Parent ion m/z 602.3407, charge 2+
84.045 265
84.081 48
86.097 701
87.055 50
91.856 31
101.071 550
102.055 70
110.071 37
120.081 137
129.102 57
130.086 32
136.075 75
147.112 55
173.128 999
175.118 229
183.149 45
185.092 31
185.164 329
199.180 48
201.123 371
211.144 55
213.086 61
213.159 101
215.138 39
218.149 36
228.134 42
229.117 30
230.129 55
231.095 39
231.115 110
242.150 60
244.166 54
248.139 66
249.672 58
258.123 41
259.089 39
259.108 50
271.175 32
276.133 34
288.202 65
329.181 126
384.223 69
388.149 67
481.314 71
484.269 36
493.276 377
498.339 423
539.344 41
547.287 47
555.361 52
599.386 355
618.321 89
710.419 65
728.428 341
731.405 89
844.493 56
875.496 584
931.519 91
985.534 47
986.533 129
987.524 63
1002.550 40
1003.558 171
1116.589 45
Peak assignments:
m/z 175.118: y1 +R
m/z 288.202: y2 +I
m/z 498.339: y4 +PI
m/z 599.386: y5 +T
m/z 728.428: y6 +E
m/z 875.496: y7 +F
m/z 1003.558: y8 +Q
m/z 201.123: b2 +SL
m/z 329.181: b3 +Q
m/z 271.175: y2-17
m/z 481.314: y4-17
m/z 710.419: y6-18
m/z 986.533: y8-17
m/z 493.276: y8-18^2+
m/z 173.128: a2
m/z 183.149: int PI-28
m/z 211.144: int PI
m/z 213.086: int ET-18
m/z 231.095: int ET
m/z 242.150: int LQ
m/z 248.139: int QF-28
m/z 276.133: int QF
m/z 84.045: imm. E-18
m/z 86.097: imm. L/I
m/z 101.071: imm. Q
m/z 102.055: imm. E
m/z 120.081: imm. F
Call: SLQFETPIIR (prob. 99%)
Modified residues: none | Calculated monoisotopic mass: 1202.6659 Da | Explained intensity: 74% | Protein's organism: Saccharomyces cerevisiae | Observed mass: 1202.667 Da | Order not fixed by the main ion series: S1-L2, P7-I8

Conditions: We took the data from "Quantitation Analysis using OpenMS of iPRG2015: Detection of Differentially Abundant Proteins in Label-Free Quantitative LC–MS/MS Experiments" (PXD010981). Derived from Saccharomyces cerevisiae. Benchmark study testing how statistical analysis affects the detection of differentially abundant proteins in label-free LC-MS/MS. Four samples with a constant yeast tryptic digest background were spiked with six proteins at different known amounts, and each sample was analysed in three acquisitions. This project holds the OpenMS analysis exported to mzTab. Sample conditions: strain: S288c (ATCC 204508); material: tryptic digest of whole cells with spiked-in protein digests; spike-in mixture: sample 1. enzyme=trypsin. Setup: Q Exactive, HCD.